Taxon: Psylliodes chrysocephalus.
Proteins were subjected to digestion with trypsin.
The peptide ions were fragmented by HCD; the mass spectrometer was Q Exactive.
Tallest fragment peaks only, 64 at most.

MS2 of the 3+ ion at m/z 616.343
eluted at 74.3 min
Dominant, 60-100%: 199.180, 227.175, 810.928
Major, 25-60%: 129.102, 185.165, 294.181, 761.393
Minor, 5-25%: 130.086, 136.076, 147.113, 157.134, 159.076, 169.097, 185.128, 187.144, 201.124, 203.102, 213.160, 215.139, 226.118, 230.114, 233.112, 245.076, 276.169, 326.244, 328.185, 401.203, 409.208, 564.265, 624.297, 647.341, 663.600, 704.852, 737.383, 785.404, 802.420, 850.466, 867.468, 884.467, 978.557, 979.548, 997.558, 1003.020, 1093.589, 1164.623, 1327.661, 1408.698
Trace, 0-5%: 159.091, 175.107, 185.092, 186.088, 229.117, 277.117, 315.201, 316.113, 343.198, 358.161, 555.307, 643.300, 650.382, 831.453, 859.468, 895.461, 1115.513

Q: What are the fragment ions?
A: 147.113 -> y1 +K; 294.181 -> y2 +F; 409.208 -> y3 +D; 624.297 -> y5 +SQ; 737.383 -> y6 +L; 850.466 -> y7 +L; 978.557 -> y8 +K; 1093.589 -> y9 +D; 1164.623 -> y10 +A; 647.341 -> y11 2+ +E; 1408.698 -> y12 +D; 704.852 -> y12 2+; 761.393 -> y13 2+ +L; 810.928 -> y14 2+ +V; 867.468 -> y15 2+ +L; 227.175 -> b2 +IL; 326.244 -> b3 +V; 997.558 -> b9; 129.102 -> y1-H2O; 130.086 -> y1-NH3; 276.169 -> y2-H2O; 802.420 -> y14-NH3 2+; 979.548 -> b9-H2O; 199.180 -> a2; 185.165 -> int LV-CO; 201.124 -> int LS; 213.160 -> int LV; 229.117 -> int LD; 245.076 -> int DE; 316.113 -> int DEA; 328.185 -> int VLD; 358.161 -> int LDE

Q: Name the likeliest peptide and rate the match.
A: ILVLDEADKLLSQDFK [secure]

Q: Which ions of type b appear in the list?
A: b2, b3 and b9.